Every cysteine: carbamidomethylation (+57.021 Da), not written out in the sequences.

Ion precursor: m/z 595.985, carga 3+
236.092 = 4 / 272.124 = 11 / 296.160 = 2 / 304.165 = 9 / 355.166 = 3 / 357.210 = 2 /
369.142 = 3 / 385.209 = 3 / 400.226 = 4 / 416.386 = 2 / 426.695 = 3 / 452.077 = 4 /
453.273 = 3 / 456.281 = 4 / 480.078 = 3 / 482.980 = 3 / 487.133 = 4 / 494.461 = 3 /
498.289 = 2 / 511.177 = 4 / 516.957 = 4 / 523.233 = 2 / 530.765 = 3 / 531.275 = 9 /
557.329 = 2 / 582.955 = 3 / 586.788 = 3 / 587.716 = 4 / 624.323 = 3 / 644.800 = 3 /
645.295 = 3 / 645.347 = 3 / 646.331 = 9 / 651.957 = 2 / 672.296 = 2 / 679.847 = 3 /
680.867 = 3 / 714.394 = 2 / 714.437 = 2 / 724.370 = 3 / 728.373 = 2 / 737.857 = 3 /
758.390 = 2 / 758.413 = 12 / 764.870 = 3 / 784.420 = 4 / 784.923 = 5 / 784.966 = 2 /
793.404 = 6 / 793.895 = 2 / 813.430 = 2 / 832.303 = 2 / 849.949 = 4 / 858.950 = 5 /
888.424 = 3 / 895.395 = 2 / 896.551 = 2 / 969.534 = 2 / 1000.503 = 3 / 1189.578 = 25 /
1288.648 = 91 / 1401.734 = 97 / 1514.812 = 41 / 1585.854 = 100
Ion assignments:
304.17: y2 +ER
1189.58: y9
1288.65: y10 +V
1401.73: y11 +I
1514.81: y12 +L
1585.85: y13 +A
272.12: b3 +AEA
385.21: b4 +L
498.29: b5 +I
672.30: y5-H2O
784.42: y13-H2O++
784.92: y13-NH3++
357.21: a4
Best candidate: AEALIVETLRQEEER
Reliability: 99%
Elemental formula: C75H128N22O28; Explained intensity: 69%; Bond coverage: 6 of 14; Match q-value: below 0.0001; Residues whose order the peaks leave open: A1-E2, E7-E13, E14-R15

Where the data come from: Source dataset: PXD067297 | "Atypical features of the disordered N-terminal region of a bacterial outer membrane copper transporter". Taxonomy: Caulobacter vibrioides NA1000. Digested with trypsin. Instrument used: timsTOF Pro.